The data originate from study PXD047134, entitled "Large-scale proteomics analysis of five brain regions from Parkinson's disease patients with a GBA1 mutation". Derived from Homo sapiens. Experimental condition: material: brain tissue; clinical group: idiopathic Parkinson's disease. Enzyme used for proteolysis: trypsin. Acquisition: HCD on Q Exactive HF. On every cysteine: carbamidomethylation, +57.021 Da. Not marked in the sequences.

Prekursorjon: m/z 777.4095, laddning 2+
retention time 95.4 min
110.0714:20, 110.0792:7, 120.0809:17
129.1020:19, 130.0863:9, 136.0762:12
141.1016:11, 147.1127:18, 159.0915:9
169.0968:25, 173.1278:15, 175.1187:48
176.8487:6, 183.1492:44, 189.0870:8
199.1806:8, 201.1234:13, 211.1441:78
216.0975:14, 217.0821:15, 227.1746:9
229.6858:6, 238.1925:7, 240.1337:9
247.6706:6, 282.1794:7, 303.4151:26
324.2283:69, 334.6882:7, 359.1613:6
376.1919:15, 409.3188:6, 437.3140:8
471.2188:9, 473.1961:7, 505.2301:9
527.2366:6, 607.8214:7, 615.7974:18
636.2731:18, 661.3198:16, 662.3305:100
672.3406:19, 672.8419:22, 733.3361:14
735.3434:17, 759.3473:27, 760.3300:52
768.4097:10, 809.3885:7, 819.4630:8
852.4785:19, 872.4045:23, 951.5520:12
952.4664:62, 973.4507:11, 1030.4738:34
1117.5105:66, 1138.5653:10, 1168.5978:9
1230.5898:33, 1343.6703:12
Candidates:
  PLLLSGTHVMEGSGR (near certain)
Modified residues: none
Mass error: +0.8 ppm
Source protein: Plasma membrane calcium-transporting ATPase 1 (ATP2B1, P20020)
Taxon: Homo sapiens
Observed mass: 1552.804 Da
Specificity: one end was not made by the enzyme
Stretches of unproven order: P1-L2, G12-G14
Fragment matches: 175.1187 = y1, 376.1919 = y4, 505.2301 = y5, 636.2731 = y6, 735.3434 = y7, 872.4045 = y8, 973.4507 = y9, 1030.4738 = y10, 1117.5105 = y11, 1230.5898 = y12, 615.7974 = y12^2, 1343.6703 = y13, 672.3406 = y13^2, 211.1441 = b2, 324.2283 = b3, 437.3140 = b4, 819.4630 = b8, 183.1492 = a2, 409.3188 = a4, 768.4097 = parent-H2O^2, 173.1278 = LS-CO internal, 199.1806 = LL-CO internal, 201.1234 = LS internal, 227.1746 = LL internal, 110.0714 = immonium H, 672.8419 = y13^2 13C